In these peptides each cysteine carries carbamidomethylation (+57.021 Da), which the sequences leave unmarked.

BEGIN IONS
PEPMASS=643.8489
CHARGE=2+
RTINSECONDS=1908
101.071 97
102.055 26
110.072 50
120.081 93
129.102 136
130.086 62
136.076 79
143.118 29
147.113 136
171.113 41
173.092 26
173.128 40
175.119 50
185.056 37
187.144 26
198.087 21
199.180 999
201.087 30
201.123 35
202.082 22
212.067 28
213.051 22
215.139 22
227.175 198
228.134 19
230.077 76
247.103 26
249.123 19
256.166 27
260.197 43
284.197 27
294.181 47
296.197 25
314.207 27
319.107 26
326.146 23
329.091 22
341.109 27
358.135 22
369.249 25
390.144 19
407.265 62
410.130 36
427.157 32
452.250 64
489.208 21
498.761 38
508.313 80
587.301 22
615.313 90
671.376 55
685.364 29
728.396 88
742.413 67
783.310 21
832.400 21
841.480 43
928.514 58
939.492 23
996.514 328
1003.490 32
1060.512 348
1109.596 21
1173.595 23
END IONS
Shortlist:
1) LIGGGM[Oxidation]AYTFLK (50%)
2) IIGGGM[Oxidation]AYTFLK (50%)
Peaks accounted for, assuming the first: immonium F at 120.081, y1-H2O+ at 129.102, y1-NH3+ at 130.086, immonium Y at 136.076, internal-IG-CO at 143.118, y1+ at 147.113, internal-IG at 171.113, a2+ at 199.180, b2+ at 227.175, internal-IGG at 228.134, internal-TF at 249.123, y2+ at 260.197, b3+ at 284.197, internal-GGGM[Oxidation] at 319.107, y3+ at 407.265, y4+ at 508.313, y11++ at 587.301, y5+ at 671.376, y6+ at 742.413, y9-CH4SO+ at 939.492, y10-CH4SO+ at 996.514, y9+ at 1003.490, y10+ at 1060.512, y11-CH4SO+ at 1109.596, y11+ at 1173.595

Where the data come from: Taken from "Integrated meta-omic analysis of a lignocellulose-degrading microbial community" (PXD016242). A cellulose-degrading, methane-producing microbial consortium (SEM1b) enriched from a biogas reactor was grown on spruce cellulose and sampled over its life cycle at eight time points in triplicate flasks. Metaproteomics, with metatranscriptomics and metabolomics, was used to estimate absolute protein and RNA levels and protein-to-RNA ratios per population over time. Experimental condition: organism: SEM1b microbial consortium (Ruminiclostridium thermocellum, Coprothermobacter proteolyticus, Methanothermobacter thermautotrophicus and others); material: cells from culture; medium: spruce cellulose medium; time: 38 h. Digestion was done with trypsin. The mass spectrometer used was Q Exactive, with HCD as the fragmentation method.